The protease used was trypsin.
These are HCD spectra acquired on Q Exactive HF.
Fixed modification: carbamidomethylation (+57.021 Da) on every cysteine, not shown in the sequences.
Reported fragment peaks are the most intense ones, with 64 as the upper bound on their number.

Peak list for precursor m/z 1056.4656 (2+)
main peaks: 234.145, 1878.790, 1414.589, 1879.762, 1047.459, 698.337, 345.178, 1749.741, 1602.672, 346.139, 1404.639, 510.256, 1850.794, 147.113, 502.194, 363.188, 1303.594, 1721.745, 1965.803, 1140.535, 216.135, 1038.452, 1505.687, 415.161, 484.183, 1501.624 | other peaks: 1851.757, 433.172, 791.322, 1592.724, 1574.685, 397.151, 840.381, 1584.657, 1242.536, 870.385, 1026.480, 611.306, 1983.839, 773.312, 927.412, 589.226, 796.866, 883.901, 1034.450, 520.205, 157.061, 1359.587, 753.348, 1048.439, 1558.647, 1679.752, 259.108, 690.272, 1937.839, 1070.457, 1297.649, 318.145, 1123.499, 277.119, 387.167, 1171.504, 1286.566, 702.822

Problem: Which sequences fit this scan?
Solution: (pyro)-QFSSSSTTYNRGDSTFESK [confident, 99%]

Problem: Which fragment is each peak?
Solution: 147.113: y1; 216.135: y2-H2O; 234.145: y2; 259.108: b2; 277.119: internal FE; 318.145: a3; 345.178: y3-H2O; 346.139: b3; 363.188: y3; 415.161: b4-H2O; 433.172: b4; 502.194: b5-H2O; 510.256: y4; 520.205: b5; 589.226: b6-H2O; 611.306: y5; 690.272: b7-H2O; 698.337: y6; 702.822: y12++; 753.348: y13++; 791.322: b8-H2O; 796.866: y14++; 840.381: y15++; 870.385: y8; 883.901: y16++; 927.412: y17++; 1026.480: y9; 1047.459: precursor-H2O++; 1123.499: y10-NH3; 1140.535: y10; 1242.536: b11; 1286.566: y11-NH3; 1303.594: y11; 1404.639: y12; 1414.589: b13; 1501.624: b14; 1505.687: y13; 1574.685: a15; 1584.657: b15-H2O; 1592.724: y14; 1602.672: b15; 1679.752: y15; 1721.745: a16; 1749.741: b16; 1850.794: a17; 1878.790: b17; 1965.803: b18

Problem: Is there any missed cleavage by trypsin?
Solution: It contains 1, located after R11.

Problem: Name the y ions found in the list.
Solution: y1, y2, y3, y4, y5, y6, y8, y9, y10, y11, y12, y13, y14, y15, y16 and y17.

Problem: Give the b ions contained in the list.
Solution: b2, b3, b4, b5, b11, b13, b14, b15, b16, b17 and b18.